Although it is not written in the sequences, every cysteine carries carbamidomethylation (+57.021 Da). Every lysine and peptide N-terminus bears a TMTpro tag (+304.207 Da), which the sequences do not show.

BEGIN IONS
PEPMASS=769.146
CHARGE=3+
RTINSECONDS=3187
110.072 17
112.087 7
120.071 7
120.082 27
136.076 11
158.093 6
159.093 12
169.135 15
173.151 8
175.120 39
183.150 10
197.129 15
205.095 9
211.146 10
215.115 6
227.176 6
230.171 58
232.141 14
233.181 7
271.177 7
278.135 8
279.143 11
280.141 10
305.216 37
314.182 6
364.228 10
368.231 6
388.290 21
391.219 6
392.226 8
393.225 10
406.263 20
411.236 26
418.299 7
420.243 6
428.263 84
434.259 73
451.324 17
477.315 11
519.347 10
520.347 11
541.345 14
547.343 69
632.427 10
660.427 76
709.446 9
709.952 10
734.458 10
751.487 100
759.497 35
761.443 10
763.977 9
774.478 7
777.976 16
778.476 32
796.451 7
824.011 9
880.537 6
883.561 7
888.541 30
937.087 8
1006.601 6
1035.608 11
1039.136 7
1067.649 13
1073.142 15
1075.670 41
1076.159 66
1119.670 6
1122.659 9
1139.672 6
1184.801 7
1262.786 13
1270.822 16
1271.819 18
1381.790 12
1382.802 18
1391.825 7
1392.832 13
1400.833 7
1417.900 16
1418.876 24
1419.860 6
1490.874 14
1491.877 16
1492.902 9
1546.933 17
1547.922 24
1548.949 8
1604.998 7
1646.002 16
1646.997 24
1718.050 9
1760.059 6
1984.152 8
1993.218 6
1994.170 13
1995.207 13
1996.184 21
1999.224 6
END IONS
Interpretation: ELIVEFSKPLLPVGR (prob. 0.99)
Modified residues: only the fixed ones
Formula: C96[13C]14H183N21[15N]4O27
Calculated monoisotopic mass: 2304.4066 Da
Bonds covered: 11 of 14
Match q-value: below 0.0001
From protein: Eukaryotic translation initiation factor 4 gamma 3 (Eif4g3, Q80XI3)
Protein positions: 1331-1345
Protein's organism: Mus musculus
Fragment matches: 112.087 Imm-R-NH3, 120.082 Imm-F, 158.093 y1-NH3, 169.135 internal-PV-CO, 175.120 y1, 183.150 internal-PL-CO, 197.129 internal-PV, 211.146 internal-PL, 215.115 y2-NH3, 227.176 internal-LI, 232.141 y2, 271.177 y5++, 305.216 whole tag, 314.182 y3-NH3, 406.263 a1, 411.236 y4-NH3, 428.263 y4, 434.259 b1, 519.347 a2, 520.347 internal-SK, 541.345 y5, 547.343 b2, 632.427 a3, 660.427 b3, 709.446 y10++, 709.952 y10++ M+1, 734.458 y7-NH3, 751.487 y7, 759.497 b4, 777.976 b8++, 796.451 internal-EFSK, 888.541 b5, 1035.608 b6, 1270.822 y9, 1271.819 y9 M+1, 1417.900 y10, 1546.933 y11, 1646.002 y12, 1646.997 y12 M+1

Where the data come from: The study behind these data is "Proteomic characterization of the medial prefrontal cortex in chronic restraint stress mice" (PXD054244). Organism of origin: Mus musculus. Recorded for this sample: material: medial prefrontal cortex. Digest: trypsin. Tandem mass spectra were obtained on Orbitrap Fusion Lumos.